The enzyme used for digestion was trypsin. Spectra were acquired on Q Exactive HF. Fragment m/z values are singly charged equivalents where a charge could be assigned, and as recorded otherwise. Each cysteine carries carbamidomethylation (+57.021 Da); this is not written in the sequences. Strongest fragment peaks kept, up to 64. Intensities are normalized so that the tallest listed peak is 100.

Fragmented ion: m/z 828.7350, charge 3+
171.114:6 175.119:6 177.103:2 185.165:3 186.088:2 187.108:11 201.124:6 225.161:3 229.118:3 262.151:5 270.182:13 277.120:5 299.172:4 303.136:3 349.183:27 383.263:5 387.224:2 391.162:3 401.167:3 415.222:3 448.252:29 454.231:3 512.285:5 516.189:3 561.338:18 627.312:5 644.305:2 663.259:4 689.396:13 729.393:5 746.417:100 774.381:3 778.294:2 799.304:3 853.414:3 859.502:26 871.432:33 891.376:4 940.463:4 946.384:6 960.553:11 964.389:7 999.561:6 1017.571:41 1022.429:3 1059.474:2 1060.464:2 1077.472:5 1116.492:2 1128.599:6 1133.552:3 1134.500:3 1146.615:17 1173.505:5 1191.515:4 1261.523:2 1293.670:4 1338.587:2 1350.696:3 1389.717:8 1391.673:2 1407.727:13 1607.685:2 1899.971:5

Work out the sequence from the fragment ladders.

The precursor at m/z 828.7350 with charge 3+ has a neutral mass of 2483.183 Da.

y series, reading in from the C-terminus, initial value water plus a proton (19.018):
y1 175.119: +156.101 = R
y2 262.151: +87.032 = S
y3 349.183: +87.032 = S
y4 448.252: +99.069 = V
y5 561.338: +113.086 = L/I
y6 689.396: +128.058 = Q
y7 746.417: +57.021 = G
y8 859.502: +113.085 = L/I
y9 960.553: +101.051 = T
y10 1017.571: +57.018 = G
y11 1146.615: +129.044 = E
y12 1293.670: +147.055 = F
y13 1350.696: +57.026 = G
y14 1407.727: +57.031 = G
Remainder from the last y ion to MH+: 1076.46 = residues not identified by this step

b ions read from the N-terminal end; the starting point is a proton (1.007):
b2 187.108: +186.101 = maybe S + V; order not shown
b4 415.222: +228.114 = maybe D + L/I, or E + V; order not shown
b ion 964.389: +549.167 = residues not identified by this step
b ion 1077.472: +113.083 = L/I
b ion 1134.500: +57.028 = G
b ion 1191.515: +57.015 = G
b ion 1338.587: +147.072 = F

That gives [gap 186.101][gap 228.114][gap 549.167]LGGFEGTLGQLVSSR; these steps do not settle the rest. L is written for L/I.

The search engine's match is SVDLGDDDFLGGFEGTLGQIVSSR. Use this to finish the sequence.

186.101 = SV (calculated 186.100)
228.114 = DL (calculated 228.111)
549.167 = GDDDF (calculated 549.171)
Total: 2483.182 Da calculated, 2483.183 Da from the precursor.

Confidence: 99%
Ions assigned:
| m/z | ion |
|---|---|
| 171.114 | internal-LG |
| 175.119 | y1 |
| 186.088 | internal-GQ |
| 187.108 | b2 |
| 201.124 | internal-DL-CO |
| 229.118 | internal-DL |
| 262.151 | y2 |
| 277.120 | internal-FE |
| 299.172 | internal-LGQ |
| 349.183 | y3 |
| 387.224 | a4 |
| 391.162 | internal-GGFE |
| 401.167 | internal-DLGD |
| 415.222 | b4 |
| 448.252 | y4 |
| 454.231 | b5-H2O |
| 561.338 | y5 |
| 689.396 | y6 |
| 729.393 | y7-NH3 |
| 746.417 | y7 |
| 799.304 | b8-H2O |
| 859.502 | y8 |
| 940.463 | y18-H2O++ |
| 946.384 | b9-H2O |
| 960.553 | y9 |
| 964.389 | b9 |
| 999.561 | y10-H2O |
| 1017.571 | y10 |
| 1059.474 | b10-H2O |
| 1077.472 | b10 |
| 1116.492 | b11-H2O |
| 1128.599 | y11-H2O |
| 1134.500 | b11 |
| 1146.615 | y11 |
| 1173.505 | b12-H2O |
| 1191.515 | b12 |
| 1293.670 | y12 |
| 1338.587 | b13 |
| 1350.696 | y13 |
| 1389.717 | y14-H2O |
| 1407.727 | y14 |
| 1607.685 | b16-H2O |